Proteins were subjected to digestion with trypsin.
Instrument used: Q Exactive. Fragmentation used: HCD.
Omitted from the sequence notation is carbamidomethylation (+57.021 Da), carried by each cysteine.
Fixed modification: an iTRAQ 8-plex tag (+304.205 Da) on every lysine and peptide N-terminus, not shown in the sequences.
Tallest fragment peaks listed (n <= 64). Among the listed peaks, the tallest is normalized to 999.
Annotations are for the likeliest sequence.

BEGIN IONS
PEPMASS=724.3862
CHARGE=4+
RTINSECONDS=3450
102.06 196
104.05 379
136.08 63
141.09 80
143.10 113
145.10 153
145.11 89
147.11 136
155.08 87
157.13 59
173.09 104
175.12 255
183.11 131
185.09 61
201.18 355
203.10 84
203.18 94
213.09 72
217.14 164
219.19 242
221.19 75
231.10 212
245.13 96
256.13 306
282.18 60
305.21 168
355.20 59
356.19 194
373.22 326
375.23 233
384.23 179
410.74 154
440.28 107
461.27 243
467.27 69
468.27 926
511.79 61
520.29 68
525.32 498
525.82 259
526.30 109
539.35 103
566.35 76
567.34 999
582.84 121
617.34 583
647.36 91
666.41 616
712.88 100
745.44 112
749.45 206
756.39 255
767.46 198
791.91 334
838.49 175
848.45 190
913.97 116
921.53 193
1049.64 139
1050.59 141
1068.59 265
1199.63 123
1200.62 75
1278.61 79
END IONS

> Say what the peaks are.
175.12 [y1]; 373.22 [y3]; 520.29 [y4]; 617.34 [y5]; 1049.64 [y6]; 525.32 [y6++]; 582.84 [y7++]; 647.36 [y8++]; 712.88 [y9++]; 756.39 [y10++]; 791.91 [y11++]; 848.45 [y12++]; 913.97 [y13++]; 468.27 [b1]; 567.34 [b2]; 666.41 [b3]; 767.46 [b4]; 838.49 [b5]; 1068.59 [b7]; 1199.63 [b8]; 356.19 [y3-NH3]; 749.45 [b4-H2O]; 921.53 [b6-H2O]; 1050.59 [b7-H2O]; 440.28 [a1]; 539.35 [a2]; 145.10 [int(TA-CO)]; 155.08 [int(TA-H2O)]; 173.09 [int(TA)]; 203.10 [int(TE-CO)]; 213.09 [int(TE-H2O)]; 217.14 [int(ML-CO)]; 231.10 [int(TE)]; 245.13 [int(ML)]; 102.06 [Imm-E]; 104.05 [Imm-M]; 136.08 [Imm-Y]; 305.21 [intact tag]

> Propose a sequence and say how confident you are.
- YVVTATEMLASMEDKPFPTR (confidence 99%)